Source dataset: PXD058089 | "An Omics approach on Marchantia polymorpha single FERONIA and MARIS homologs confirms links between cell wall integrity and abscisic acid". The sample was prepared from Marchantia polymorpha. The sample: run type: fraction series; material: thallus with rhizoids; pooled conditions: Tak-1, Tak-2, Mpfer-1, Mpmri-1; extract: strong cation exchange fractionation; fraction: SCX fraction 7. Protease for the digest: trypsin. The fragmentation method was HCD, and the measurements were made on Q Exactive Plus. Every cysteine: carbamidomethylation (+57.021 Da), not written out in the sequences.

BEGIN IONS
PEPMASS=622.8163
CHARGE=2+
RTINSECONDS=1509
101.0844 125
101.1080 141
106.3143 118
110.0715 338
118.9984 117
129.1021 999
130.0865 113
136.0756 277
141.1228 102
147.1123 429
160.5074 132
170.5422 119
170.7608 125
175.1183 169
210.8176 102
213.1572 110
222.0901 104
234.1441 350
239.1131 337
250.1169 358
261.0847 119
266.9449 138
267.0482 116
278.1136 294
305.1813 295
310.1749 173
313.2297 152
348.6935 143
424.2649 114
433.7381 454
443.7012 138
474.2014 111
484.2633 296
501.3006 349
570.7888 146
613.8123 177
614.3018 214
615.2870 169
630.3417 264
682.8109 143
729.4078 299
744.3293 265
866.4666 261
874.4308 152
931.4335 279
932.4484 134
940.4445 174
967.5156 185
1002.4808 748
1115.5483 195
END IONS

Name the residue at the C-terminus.
Lysine (K)

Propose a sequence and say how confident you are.
NYTHVEPVASK [near certain, 99%]

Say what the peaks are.
129.1021 y1-H2O; 433.7381 y8++; 147.1123 y1; 250.1169 a2; 234.1441 y2; 501.3006 y5; 110.0715 immonium H; 239.1131 internal TH; 729.4078 y7; 484.2633 y9++; 305.1813 y3; 278.1136 b2; 136.0756 immonium Y; 744.3293 b6; 630.3417 y6; 866.4666 y8; 614.3018 p-NH3++; 967.5156 y9; 613.8123 p-H2O++; 940.4445 b8; 615.2870 b5; 101.1080 immonium K; 261.0847 b2-NH3; 130.0865 y1-NH3

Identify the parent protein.
Uncharacterized protein (AXG93_4225s1240, A0A176WRS5), residues 431 to 441.

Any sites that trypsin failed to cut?
Count: 0.

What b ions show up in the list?
b2, b5, b6 and b8.

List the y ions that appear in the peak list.
y1, y2, y3, y5, y6, y7, y8 and y9.